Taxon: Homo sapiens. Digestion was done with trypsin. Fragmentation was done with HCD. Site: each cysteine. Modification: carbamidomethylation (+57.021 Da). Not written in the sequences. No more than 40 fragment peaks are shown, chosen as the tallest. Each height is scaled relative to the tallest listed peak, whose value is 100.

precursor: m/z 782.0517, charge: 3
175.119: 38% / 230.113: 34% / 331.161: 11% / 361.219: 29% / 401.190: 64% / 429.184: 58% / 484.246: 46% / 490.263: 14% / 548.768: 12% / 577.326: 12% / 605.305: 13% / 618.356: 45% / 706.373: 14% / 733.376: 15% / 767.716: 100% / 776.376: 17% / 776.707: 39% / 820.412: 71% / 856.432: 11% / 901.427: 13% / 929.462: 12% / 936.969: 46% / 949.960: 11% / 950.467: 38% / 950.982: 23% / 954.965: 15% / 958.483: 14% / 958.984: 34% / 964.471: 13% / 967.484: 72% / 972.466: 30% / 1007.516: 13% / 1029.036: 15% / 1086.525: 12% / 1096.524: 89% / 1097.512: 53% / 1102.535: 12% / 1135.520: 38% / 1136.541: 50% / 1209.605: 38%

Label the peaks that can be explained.
175.12 y1
331.16 internal SDK
361.22 y3
484.25 y8++
490.26 y4
548.77 y9++
605.31 y10++
618.36 y5
733.38 y6
776.38 precursor-NH3+++
776.71 precursor-NH3+++ isotope
820.41 y7
901.43 b8
936.97 y16++
950.47 y8-NH3
967.48 y8
972.47 b9
1096.52 y9
1135.52 b10
1209.61 y10

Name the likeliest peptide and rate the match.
{"(carb)-FSGHPKGFAYIEFSDKESVR": "98%"}

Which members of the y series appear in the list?
y1, y3, y4, y5, y6, y7, y8, y9, y10 and y16.

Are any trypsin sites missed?
Yes: after K6 and K16 (2 in all).